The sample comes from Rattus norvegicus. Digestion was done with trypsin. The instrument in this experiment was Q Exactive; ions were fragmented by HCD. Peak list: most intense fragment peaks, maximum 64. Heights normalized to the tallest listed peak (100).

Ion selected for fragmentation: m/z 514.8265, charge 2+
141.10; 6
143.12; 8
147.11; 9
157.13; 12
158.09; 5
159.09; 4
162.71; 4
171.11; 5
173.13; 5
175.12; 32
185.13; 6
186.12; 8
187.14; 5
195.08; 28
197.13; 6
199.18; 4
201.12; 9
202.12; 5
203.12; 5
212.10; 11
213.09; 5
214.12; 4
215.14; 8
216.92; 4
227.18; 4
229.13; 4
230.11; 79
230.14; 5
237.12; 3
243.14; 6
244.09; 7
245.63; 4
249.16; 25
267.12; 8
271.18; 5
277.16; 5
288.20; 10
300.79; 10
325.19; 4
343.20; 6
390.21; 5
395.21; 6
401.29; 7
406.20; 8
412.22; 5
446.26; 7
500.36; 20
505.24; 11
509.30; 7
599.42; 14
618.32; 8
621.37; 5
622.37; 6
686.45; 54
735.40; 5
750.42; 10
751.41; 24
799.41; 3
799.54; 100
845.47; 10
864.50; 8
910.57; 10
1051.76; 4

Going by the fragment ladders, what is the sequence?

A precursor at m/z 514.8265 with charge 2+ means a neutral mass of 1027.638 Da.

y ions in order from the C-terminus, measured from water plus a proton (19.018):
y1 175.12: +156.10 = R
y2 288.20: +113.08 = L/I
y3 401.29: +113.09 = L/I
y4 500.36: +99.07 = V
y5 599.42: +99.06 = V
y6 686.45: +87.03 = S
y7 799.54: +113.09 = L/I
MH+ exceeds the last y ion by 229.11, corresponding to a gap consistent with Q + T

b series read N-terminus first; origin at a proton (1.007):
b2 230.11: +229.10 = a gap consistent with Q + T
b3 343.20: +113.09 = L/I

Partial sequence: (229.10 Da)LSVVLLR. Each L may be isoleucine.

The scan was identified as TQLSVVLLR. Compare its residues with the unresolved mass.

229.10 = TQ (calculated 229.106)
Peptide mass: 1027.639 Da (calculated).

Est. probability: 99%
Peak annotations: 158.09 (y1-NH3); 173.13 (int. LS-CO); 175.12 (y1); 201.12 (int. LS); 202.12 (a2); 212.10 (b2-H2O); 213.09 (b2-NH3); 230.11 (b2); 271.18 (y2-NH3); 288.20 (y2); 325.19 (b3-H2O); 343.20 (b3); 401.29 (y3); 412.22 (b4-H2O); 500.36 (y4); 599.42 (y5); 686.45 (y6); 799.54 (y7); 910.57 (y8-NH3)